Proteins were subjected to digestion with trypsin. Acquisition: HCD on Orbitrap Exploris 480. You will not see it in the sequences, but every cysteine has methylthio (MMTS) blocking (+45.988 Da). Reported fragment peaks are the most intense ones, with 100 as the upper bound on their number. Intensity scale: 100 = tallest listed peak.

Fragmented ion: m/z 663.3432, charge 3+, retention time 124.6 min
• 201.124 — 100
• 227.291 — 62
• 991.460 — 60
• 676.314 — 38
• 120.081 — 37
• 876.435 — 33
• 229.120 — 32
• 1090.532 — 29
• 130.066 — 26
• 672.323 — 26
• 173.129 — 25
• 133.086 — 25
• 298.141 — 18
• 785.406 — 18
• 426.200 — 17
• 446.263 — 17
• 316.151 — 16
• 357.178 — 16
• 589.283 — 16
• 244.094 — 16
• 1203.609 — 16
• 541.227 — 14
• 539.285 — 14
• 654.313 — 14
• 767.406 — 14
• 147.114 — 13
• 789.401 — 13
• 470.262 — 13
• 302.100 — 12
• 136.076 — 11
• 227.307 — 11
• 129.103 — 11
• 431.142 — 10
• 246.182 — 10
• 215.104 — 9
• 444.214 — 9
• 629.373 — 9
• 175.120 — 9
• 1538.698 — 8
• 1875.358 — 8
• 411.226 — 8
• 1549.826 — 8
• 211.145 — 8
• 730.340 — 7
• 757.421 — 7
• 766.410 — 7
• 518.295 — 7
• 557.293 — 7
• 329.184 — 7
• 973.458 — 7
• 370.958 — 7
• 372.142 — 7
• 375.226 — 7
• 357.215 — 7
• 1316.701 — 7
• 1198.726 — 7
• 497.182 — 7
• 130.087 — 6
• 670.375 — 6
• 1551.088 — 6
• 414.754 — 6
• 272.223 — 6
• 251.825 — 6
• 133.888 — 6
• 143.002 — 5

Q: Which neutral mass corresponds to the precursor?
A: That works out to 1987.008 Da: (m/z − 1.00728) × 3.

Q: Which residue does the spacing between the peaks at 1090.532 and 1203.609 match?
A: Observed difference: 113.077. Matching residue: leucine or isoleucine (L/I). Residue mass: 113.084.

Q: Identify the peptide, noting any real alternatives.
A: DLSLDGALIVDSIDDAEVK, confident

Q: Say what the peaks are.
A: y1+ = 147.114 | y2+ = 246.182 | y3+ = 375.226 | y4+ = 446.263 | y6+ = 676.314 | y7+ = 789.401 | y8+ = 876.435 | y9+ = 991.460 | y10+ = 1090.532 | y11+ = 1203.609 | y12+ = 1316.701 | b2+ = 229.120 | b3+ = 316.151 | b7+ = 672.323 | b8+ = 785.406 | y1-H2O+ = 129.103 | y1-NH3+ = 130.087 | y3-H2O+ = 357.215 | y9-H2O+ = 973.458 | b3-H2O+ = 298.141 | b4-H2O+ = 411.226 | b7-H2O+ = 654.313 | a2+ = 201.124 | internal VD = 215.104 | internal DGA = 244.094 | internal DDA = 302.100 | internal LDGA = 357.178 | internal DDAE = 431.142

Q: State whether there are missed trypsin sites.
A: There are none.